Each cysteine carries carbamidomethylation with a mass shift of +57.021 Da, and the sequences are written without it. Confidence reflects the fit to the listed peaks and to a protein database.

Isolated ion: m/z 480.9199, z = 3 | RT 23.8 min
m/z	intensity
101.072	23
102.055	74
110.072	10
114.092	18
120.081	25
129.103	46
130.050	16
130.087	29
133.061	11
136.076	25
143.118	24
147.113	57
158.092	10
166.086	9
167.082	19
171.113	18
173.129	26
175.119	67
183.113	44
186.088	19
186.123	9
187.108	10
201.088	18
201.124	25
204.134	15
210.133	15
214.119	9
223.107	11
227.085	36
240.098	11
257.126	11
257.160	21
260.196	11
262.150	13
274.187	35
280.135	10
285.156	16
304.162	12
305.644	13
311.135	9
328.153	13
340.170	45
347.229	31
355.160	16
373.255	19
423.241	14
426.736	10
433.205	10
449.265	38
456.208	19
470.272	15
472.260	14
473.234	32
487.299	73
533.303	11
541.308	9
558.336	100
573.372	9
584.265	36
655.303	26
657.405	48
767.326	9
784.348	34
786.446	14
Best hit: TPEQQAEVANVVR
Match confidence: 99%
Alternatives: n/a
Modified residues: none | Chemical formula: C60H101N19O22 | Calculated monoisotopic mass: 1439.7369 Da | Precursor mass error: +0.7 ppm | Intensity explained: 46% | Bond coverage: 10 of 12 | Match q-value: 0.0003 | Measured neutral mass: 1439.738 Da | Residues the ladder does not order: T1-E3
Interpreted peaks: y5 at 558.336 | Imm-E at 102.055 | y4 at 487.299 | y1 at 175.119 | y6 at 657.405 | b5 at 584.265 | y2 at 274.187 | b7 at 784.348 | b6 at 655.303 | Imm-Q at 101.072 | y2-NH3 at 257.160 | b4 at 456.208 | y3 at 373.255 | a2 at 171.113 | internal PEQ at 355.160 | internal VAN at 285.156 | y4-NH3 at 470.272 | y7 at 786.446 | b3 at 328.153 | y1-NH3 at 158.092 | y5-NH3 at 541.308 | b7-NH3 at 767.326

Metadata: The enzyme used for digestion was trypsin. Fragmentation: HCD; instrument: Q Exactive HF.